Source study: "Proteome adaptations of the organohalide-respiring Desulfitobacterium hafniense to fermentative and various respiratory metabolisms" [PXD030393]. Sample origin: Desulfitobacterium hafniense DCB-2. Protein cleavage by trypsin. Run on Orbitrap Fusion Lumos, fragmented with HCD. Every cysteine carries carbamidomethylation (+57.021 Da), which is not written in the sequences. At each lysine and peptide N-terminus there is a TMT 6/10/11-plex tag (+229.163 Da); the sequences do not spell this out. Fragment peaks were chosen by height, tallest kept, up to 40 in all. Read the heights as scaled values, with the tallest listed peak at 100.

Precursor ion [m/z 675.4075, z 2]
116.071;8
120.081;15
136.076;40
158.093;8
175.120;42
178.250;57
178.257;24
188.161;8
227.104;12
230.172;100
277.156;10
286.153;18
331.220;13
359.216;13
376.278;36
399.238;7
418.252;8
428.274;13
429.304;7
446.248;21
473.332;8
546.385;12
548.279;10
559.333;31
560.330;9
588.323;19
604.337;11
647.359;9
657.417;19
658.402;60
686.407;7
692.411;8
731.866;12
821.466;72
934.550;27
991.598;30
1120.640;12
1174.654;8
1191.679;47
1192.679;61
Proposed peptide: ESLVYLLQR
Confidence: 99%
Mods: only the fixed ones
Elemental formula: C59[13C]4H105N14[15N]O17
Calculated monoisotopic mass: 1348.7917 Da
Explained intensity: 54%
Cleavages seen: 7 of 8
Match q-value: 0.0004
From protein: Metal-dependent carboxypeptidase (Dhaf_2889, B8FXJ3)
Position in protein: 180-188
Ions assigned: 136.076 imm. Y | 158.093 y1-NH3 | 175.120 y1 | 230.172 whole tag | 277.156 internal-YL | 286.153 y2-NH3 | 331.220 a1 | 359.216 b1 | 399.238 y3-NH3 | 418.252 a2 | 446.248 b2 | 559.333 b3 | 658.402 b4 | 692.411 y5 | 821.466 b5 | 934.550 b6 | 991.598 y8